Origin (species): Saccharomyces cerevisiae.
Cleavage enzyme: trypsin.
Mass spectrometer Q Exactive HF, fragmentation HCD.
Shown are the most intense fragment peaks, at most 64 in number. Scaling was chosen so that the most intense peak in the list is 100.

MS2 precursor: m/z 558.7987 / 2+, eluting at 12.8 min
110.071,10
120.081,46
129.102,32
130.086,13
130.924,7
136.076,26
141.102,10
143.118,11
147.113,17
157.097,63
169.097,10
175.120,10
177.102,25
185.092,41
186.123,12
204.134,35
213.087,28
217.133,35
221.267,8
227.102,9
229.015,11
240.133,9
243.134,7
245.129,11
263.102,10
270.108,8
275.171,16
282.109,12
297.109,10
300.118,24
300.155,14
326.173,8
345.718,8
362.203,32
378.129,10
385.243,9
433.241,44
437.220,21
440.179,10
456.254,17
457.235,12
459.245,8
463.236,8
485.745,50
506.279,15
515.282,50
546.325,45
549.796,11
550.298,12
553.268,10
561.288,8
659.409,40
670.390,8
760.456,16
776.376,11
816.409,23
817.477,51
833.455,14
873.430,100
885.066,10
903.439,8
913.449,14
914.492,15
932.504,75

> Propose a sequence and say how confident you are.
#1 SPDGTLIASAGK - 99%

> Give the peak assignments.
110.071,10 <unassigned>
120.081,46 <unassigned>
129.102,32 <y1-H2O+>
130.086,13 <y1-NH3+>
130.924,7 <unassigned>
136.076,26 <unassigned>
141.102,10 <unassigned>
143.118,11 <unassigned>
147.113,17 <y1+>
157.097,63 <a2+>
169.097,10 <unassigned>
175.120,10 <unassigned>
177.102,25 <unassigned>
185.092,41 <b2+>
186.123,12 <y2-H2O+>
204.134,35 <y2+>
213.087,28 <internal PD>
217.133,35 <unassigned>
221.267,8 <unassigned>
227.102,9 <unassigned>
229.015,11 <unassigned>
240.133,9 <unassigned>
243.134,7 <unassigned>
245.129,11 <unassigned>
263.102,10 <unassigned>
270.108,8 <internal PDG>
275.171,16 <y3+>
282.109,12 <b3-H2O+>
297.109,10 <unassigned>
300.118,24 <b3+>
300.155,14 <unassigned>
326.173,8 <unassigned>
345.718,8 <unassigned>
362.203,32 <y4+>
378.129,10 <unassigned>
385.243,9 <internal GTLI>
433.241,44 <y5+>
437.220,21 <unassigned>
440.179,10 <b5-H2O+>
456.254,17 <unassigned>
457.235,12 <unassigned>
459.245,8 <unassigned>
463.236,8 <unassigned>
485.745,50 <unassigned>
506.279,15 <y11-H2O++>
515.282,50 <y11++>
546.325,45 <y6+>
549.796,11 <parent-H2O++>
550.298,12 <parent-H2O++ isotope>
553.268,10 <unassigned>
561.288,8 <unassigned>
659.409,40 <y7+>
670.390,8 <unassigned>
760.456,16 <y8+>
776.376,11 <unassigned>
816.409,23 <unassigned>
817.477,51 <y9+>
833.455,14 <unassigned>
873.430,100 <unassigned>
885.066,10 <unassigned>
903.439,8 <unassigned>
913.449,14 <unassigned>
914.492,15 <y10-H2O+>
932.504,75 <y10+>

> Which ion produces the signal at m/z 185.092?
The annotation at m/z 185.092 is b2+, which stands for the first 2 residues (SP), charge 1+.

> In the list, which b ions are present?
b2 and b3.